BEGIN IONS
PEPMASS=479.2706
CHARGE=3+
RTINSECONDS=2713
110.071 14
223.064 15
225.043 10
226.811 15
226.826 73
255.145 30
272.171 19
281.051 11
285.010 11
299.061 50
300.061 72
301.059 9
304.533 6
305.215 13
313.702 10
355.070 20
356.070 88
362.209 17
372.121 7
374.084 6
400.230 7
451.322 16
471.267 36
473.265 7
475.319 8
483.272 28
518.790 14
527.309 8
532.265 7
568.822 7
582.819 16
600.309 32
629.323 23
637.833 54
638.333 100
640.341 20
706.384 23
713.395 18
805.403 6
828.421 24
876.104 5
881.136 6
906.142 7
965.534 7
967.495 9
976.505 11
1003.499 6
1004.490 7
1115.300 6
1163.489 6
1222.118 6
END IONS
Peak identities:
m/z 255.145: y2-NH3+
m/z 272.171: y2+
m/z 305.215: intact tag
m/z 362.209: b3++
m/z 400.230: y3+
m/z 471.267: y4+
m/z 473.265: precursor-H2O+++
m/z 483.272: b5++
m/z 518.790: b6++
m/z 582.819: b7++
m/z 600.309: y5+
m/z 706.384: b3-NH3+
m/z 713.395: y6+
m/z 828.421: y7+
m/z 965.534: b5+
m/z 967.495: y8-NH3+
Candidates, best first:
1. [+304.2071]-FRDIQ[+0.9840]AQPR: near certain, 99%
Modifications: a TMTpro tag on the N-terminus and deamidation on Q5 | Molecular formula: C57[13C]7H103N17[15N]2O18 | Cleavages seen: 6 of 8

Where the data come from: Cleavage enzyme: trypsin. Spectra were acquired on Orbitrap Fusion Lumos.